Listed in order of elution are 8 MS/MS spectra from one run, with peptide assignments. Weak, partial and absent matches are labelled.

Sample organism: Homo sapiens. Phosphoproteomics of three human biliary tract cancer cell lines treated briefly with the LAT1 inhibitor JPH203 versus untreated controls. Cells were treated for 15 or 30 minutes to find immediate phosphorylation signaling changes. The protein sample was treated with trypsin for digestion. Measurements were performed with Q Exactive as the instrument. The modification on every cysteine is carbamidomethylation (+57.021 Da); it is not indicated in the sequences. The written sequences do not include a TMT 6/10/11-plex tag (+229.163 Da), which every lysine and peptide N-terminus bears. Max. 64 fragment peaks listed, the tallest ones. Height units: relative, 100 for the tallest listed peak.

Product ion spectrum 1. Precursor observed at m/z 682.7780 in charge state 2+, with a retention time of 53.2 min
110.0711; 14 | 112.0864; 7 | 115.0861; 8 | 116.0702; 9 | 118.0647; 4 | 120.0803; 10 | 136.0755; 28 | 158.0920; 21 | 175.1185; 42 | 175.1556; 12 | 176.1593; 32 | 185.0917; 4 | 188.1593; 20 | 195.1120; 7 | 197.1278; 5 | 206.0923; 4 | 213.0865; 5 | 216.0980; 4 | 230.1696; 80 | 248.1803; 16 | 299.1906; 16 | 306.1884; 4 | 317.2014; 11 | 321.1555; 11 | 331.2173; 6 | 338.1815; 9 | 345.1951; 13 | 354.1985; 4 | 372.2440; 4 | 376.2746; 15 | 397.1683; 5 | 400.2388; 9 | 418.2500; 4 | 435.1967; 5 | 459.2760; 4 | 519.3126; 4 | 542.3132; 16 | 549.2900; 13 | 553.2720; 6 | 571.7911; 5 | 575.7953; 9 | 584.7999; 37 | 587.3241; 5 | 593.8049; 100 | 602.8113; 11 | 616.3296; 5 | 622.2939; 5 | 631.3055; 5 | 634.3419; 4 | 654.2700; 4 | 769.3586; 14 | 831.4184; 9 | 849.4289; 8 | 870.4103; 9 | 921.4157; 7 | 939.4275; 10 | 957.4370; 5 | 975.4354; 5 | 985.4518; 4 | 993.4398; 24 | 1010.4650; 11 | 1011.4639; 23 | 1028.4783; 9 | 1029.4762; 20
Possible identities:
  S[+79.9663]TFS[+79.9663]TNYR [0.65]
  S[+79.9663]TFST[+79.9663]NYR [0.30]
Fragment assignments, assuming the first: 112.09: imm. R-NH3, 120.08: imm. F, 136.08: imm. Y, 158.09: y1-NH3, 175.12: y1, 230.17: cleaved tag, 321.16: y2-NH3, 338.18: y2, 397.17: b1, 400.24: b2-H3PO4, 435.20: y3-NH3, 553.27: y4, 622.29: y5-H3PO4, 769.36: y6-H3PO4, 870.41: y7-H3PO4

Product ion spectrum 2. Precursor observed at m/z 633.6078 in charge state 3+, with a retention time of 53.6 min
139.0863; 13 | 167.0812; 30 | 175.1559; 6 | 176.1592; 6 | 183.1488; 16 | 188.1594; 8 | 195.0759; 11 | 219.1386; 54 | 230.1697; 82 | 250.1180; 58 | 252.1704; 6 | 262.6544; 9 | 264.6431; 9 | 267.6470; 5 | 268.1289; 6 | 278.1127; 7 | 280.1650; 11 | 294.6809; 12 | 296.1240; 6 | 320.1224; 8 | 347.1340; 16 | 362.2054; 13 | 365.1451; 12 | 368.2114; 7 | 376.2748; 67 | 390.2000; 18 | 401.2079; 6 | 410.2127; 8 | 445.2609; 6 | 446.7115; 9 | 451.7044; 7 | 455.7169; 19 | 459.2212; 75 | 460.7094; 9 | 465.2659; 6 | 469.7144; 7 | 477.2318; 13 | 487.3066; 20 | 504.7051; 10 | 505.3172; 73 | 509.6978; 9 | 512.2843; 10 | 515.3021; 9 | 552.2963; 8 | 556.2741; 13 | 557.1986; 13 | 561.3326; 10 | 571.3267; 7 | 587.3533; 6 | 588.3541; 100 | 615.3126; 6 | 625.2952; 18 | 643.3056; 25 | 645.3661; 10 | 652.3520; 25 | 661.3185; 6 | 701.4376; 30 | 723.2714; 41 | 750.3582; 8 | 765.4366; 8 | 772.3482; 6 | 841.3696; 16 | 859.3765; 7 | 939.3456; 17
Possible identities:
  CS[+79.9663]PSES[+79.9663]PLM[+15.9949]EK [0.98]
PTMs: phosphorylation on S2, phosphorylation on S6 and oxidation on M9
Molecular formula: C67[13C]8H127N15[15N]2O31P2S2
Bonds covered: 6 of 10
Fragment assignments: 230.17: cleaved tag, 362.21: a1, 376.27: y1, 390.20: b1, 459.22: b2-H3PO4, 487.31: y2-H2O, 505.32: y2, 556.27: b3-H3PO4, 557.20: b2, 588.35: y3-CH4SO, 643.31: b4-H3PO4, 652.35: y3, 701.44: y4-CH4SO, 723.27: b4-H2O, 765.44: y4, 772.35: b5-H3PO4, 939.35: b6-H3PO4

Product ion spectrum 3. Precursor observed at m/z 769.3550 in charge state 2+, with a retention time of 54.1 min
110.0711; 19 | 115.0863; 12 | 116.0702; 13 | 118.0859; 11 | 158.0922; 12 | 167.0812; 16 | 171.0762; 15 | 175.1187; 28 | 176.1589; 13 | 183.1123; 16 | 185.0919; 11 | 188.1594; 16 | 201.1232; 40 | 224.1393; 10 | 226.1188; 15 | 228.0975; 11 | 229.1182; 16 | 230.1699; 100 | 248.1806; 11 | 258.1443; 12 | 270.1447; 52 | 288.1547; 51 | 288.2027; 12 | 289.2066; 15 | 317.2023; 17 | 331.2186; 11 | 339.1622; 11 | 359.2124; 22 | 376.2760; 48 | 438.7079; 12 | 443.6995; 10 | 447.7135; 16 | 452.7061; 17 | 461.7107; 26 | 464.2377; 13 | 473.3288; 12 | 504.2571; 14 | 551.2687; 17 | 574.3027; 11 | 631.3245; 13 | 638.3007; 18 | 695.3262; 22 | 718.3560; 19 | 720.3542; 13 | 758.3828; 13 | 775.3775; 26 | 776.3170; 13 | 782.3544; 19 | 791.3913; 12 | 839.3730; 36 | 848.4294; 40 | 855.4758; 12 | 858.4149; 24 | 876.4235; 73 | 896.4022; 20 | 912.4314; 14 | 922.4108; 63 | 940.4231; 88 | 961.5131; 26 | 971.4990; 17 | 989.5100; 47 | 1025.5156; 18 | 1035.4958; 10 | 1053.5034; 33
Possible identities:
  SM[+15.9949]SSGSGTLVST[+79.9663]V [0.65]
  SM[+15.9949]SSGSGTLVS[+79.9663]TV [0.30]
Fragment assignments, assuming the first: 118.09: y1, 201.12: y2-H3PO4, 230.17: cleaved tag, 288.15: y3-H3PO4, 289.21: a1, 317.20: b1, 464.24: b2, 551.27: b3, 574.30: b4-CH4SO, 631.32: b5-CH4SO, 638.30: b4, 695.33: b5, 718.36: b6-CH4SO, 775.38: b7-CH4SO, 782.35: b6, 839.37: b7, 876.42: b8-CH4SO, 912.43: a8, 922.41: b8-H2O, 940.42: b8, 989.51: b9-CH4SO, 1025.52: a9, 1035.50: b9-H2O, 1053.50: b9

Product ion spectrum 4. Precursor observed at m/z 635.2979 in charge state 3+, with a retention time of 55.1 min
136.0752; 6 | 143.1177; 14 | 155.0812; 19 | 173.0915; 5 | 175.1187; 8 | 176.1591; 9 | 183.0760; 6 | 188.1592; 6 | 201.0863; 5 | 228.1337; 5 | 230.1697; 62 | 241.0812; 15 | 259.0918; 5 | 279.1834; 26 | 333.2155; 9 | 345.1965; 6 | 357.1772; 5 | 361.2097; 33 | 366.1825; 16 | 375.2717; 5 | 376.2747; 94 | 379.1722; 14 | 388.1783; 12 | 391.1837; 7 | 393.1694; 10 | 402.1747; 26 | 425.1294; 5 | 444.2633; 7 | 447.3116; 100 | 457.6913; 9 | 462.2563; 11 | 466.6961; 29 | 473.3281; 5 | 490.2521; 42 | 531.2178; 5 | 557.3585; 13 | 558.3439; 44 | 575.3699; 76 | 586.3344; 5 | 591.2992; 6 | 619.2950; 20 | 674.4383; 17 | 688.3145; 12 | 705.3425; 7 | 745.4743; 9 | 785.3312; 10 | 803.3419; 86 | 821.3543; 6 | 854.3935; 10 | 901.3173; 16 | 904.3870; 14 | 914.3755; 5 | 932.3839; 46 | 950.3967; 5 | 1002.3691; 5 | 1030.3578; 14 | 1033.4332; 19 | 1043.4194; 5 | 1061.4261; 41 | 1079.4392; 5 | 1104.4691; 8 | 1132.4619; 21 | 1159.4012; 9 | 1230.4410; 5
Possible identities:
  MEES[+79.9663]DEEAVQAK [0.99]
PTMs: phosphorylation on S4
Molecular formula: C70[13C]8H129N16[15N]2O32PS
Bonds covered: 10 of 11
Fragment assignments: 173.09: EA-CO internal, 183.08: EA-H2O internal, 201.09: EA internal, 228.13: VQ internal, 230.17: cleaved tag, 241.08: EE-H2O internal, 259.09: EE internal, 333.22: a1, 361.21: b1, 376.27: y1, 447.31: y2, 462.26: a2, 490.25: b2, 557.36: y3-H2O, 558.34: y3-NH3, 575.37: y3, 591.30: a3, 619.30: b3, 674.44: y4, 688.31: b4-H3PO4, 745.47: y5, 803.34: b5-H3PO4, 901.32: b5, 932.38: b6-H3PO4, 1002.37: a6, 1030.36: b6, 1061.43: b7-H3PO4, 1132.46: b8-H3PO4, 1159.40: b7, 1230.44: b8

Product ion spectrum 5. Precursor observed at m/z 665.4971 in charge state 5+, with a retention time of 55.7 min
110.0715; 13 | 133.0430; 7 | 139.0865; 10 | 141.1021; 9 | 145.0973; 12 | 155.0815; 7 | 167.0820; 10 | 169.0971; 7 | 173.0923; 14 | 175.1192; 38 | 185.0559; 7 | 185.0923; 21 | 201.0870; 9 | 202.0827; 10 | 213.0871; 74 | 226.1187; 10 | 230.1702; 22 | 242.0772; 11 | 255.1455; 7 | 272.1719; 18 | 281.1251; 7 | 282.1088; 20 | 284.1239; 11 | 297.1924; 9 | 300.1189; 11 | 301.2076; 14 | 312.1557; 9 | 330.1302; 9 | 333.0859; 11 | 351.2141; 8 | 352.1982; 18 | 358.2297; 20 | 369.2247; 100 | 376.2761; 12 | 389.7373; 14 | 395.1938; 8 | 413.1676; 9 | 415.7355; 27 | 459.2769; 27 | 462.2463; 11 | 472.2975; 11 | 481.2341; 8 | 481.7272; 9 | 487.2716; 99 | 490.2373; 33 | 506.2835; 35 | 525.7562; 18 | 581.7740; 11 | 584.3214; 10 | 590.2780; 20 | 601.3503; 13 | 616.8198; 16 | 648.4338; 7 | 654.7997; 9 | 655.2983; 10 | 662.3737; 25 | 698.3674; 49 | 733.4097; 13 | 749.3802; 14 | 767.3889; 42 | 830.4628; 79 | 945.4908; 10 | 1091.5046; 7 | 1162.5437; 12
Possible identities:
  AGEPNS[+79.9663]PDAEEANSPDVTAGCDPAGVHPPR [0.99]
PTMs: phosphorylation on S6
Molecular formula: C131[13C]4H209N39[15N]O54PS
Bonds covered: 14 of 29
Fragment assignments: 110.07: imm. H, 133.04: imm. C(cam), 141.10: PA-CO internal, 145.10: TA-CO internal, 155.08: TA-H2O internal, 167.08: SP-H2O internal, 169.10: PA internal, 173.09: TA internal, 175.12: y1, 185.09: SP internal, 201.09: AE internal, 202.08: NS internal, 213.09: PD internal, 226.12: PAG internal, 230.17: cleaved tag, 255.15: y2-NH3, 272.17: y2, 282.11: SPD-H2O internal, 284.12: GEP internal, 300.12: SPD internal, 301.21: b1, 312.16: PDV internal, 330.13: AEE internal, 333.09: GCD internal, 351.21: y3-H2O, 352.20: y3-NH3, 358.23: b2, 369.22: y3, 413.17: PDAE internal, 415.74: y8++, 459.28: a3, 462.25: PAGVH internal, 487.27: b3, 506.28: y4, 581.77: y11++, 584.32: b4, 662.37: y6, 698.37: b5, 733.41: y7, 767.39: b6-H3PO4, 830.46: y8, 945.49: y9, 1162.54: y11

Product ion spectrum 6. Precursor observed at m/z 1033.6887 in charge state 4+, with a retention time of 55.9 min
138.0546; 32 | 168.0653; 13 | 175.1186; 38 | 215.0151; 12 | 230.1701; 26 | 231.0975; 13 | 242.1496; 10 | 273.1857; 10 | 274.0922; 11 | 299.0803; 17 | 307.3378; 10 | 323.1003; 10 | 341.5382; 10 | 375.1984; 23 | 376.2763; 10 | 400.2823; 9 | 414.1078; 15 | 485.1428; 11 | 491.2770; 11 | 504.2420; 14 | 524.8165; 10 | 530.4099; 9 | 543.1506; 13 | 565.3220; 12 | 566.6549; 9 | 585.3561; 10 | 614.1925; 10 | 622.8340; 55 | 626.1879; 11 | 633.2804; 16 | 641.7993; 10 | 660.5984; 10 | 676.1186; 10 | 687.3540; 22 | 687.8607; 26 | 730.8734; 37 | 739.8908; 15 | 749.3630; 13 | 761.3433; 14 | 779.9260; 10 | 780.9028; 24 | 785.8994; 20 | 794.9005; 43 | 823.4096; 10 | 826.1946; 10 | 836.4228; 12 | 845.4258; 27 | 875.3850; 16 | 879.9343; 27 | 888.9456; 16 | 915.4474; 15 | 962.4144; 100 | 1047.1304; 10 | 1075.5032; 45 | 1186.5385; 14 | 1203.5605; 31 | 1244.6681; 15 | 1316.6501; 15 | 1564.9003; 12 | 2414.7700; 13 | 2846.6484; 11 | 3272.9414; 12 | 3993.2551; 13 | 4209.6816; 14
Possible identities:
  KGNENQDESQTSAS[+79.9663]S[+79.9663]CDETEIQISNQEEAER [0.15]
  KGNENQDESQTS[+79.9663]ASS[+79.9663]CDETEIQISNQEEAER [0.15]
  KGNENQDESQTSASS[+79.9663]CDET[+79.9663]EIQISNQEEAER [0.10]
  KGNENQDESQTS[+79.9663]ASSCDET[+79.9663]EIQISNQEEAER [0.10]
Fragment assignments, assuming the first: 175.12: y1, 230.17: cleaved tag, 231.10: ET internal, 242.15: IQ internal, 375.20: y3, 504.24: y4, 565.32: b6++, 622.83: b7++, 633.28: y5, 687.35: b8++, 687.86: b8++ isotope, 730.87: b9++, 761.34: y6, 785.90: b10-H2O++, 794.90: b10++, 836.42: b11-H2O++, 845.43: b11++, 875.39: y7, 879.93: b12-H2O++, 888.95: b12++, 915.45: b13-H2O++, 962.41: y8, 1075.50: y9, 1186.54: y10-NH3, 1203.56: y10, 1244.67: b7, 1316.65: y11

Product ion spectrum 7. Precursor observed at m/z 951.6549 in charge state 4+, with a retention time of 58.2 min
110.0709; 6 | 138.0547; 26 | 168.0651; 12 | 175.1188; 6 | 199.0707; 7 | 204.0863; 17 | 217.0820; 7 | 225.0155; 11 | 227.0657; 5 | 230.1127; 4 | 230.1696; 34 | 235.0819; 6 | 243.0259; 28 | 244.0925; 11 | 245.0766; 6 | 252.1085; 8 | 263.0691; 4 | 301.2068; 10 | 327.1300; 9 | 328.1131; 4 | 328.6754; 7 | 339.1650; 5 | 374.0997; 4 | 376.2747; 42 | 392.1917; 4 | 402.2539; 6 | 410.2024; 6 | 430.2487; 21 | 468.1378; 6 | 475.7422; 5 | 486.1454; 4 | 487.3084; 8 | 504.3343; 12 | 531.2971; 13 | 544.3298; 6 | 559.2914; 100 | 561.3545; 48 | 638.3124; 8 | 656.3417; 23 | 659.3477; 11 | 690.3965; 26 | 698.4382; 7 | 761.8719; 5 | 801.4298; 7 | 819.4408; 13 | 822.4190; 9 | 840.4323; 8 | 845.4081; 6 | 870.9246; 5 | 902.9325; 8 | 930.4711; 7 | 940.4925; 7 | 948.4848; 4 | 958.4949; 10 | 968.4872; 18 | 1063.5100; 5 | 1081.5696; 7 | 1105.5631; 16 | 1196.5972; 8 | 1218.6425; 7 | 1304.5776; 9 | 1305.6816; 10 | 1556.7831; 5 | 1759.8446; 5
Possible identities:
  AEEPPSQLDQDTQVQDM[+15.9949]DEGS[+79.9663]DDEEEGQK [0.70]
  AEEPPSQLDQDT[+79.9663]QVQDM[+15.9949]DEGSDDEEEGQK [0.30]
Fragment assignments, assuming the first: 199.07: DT-H2O internal, 217.08: DT internal, 227.07: DE-H2O internal, 230.11: TQ internal, 230.17: cleaved tag, 244.09: DQ internal, 245.08: DE internal, 263.07: DM[+15.9949] internal, 301.21: b1, 376.27: y1, 402.25: a2, 410.20: PPSQ internal, 430.25: b2, 487.31: y2-NH3, 504.33: y2, 531.30: a3, 544.33: y3-NH3, 559.29: b3, 561.35: y3, 638.31: PPSQLD internal, 656.34: b4, 690.40: y4, 801.43: y5-H2O, 819.44: y5, 822.42: b6-H2O, 840.43: b6, 930.47: y6-H2O, 940.49: a7, 948.48: y6, 968.49: b7, 1063.51: y7, 1081.57: b8, 1196.60: b9, 1304.58: y10-H3PO4

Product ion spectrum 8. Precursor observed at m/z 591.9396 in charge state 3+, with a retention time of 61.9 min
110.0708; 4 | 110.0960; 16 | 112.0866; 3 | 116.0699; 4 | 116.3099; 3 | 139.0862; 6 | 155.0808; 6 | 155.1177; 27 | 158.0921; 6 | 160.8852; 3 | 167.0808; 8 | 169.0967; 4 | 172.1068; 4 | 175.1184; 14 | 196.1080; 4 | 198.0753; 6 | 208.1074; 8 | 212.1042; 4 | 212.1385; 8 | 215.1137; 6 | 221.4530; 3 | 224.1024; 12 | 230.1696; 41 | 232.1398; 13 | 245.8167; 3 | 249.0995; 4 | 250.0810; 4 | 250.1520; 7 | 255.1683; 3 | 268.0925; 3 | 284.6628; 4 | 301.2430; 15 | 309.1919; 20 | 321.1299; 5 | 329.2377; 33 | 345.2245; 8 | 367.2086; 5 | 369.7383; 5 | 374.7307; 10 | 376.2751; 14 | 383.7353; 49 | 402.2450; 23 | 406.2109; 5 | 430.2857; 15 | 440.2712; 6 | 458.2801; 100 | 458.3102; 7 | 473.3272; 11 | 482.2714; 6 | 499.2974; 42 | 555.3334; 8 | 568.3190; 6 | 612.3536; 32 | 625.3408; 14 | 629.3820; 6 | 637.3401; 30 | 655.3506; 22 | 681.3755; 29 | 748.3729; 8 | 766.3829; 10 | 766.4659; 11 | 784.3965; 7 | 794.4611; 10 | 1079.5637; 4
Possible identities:
  VEPGS[+79.9663]LESS[+79.9663]PGLGR [0.95]
PTMs: phosphorylation on S5 and phosphorylation on S9
Molecular formula: C66[13C]4H119N18[15N]O30P2
Bonds covered: 9 of 13
Fragment assignments: 112.09: imm. R-NH3, 155.08: PG internal, 158.09: y1-NH3, 175.12: y1, 215.11: y2-NH3, 230.17: cleaved tag, 232.14: y2, 250.15: y5++, 284.66: y6-H3PO4++, 301.24: a1, 329.24: b1, 345.22: y3, 402.25: y4, 430.29: a2, 440.27: b2-H2O, 458.28: b2, 482.27: y5-NH3, 499.30: y5, 555.33: b3, 568.32: y6-H3PO4, 612.35: b4, 655.35: y7-H3PO4, 681.38: b5-H3PO4, 784.40: y8-H3PO4, 794.46: b6-H3PO4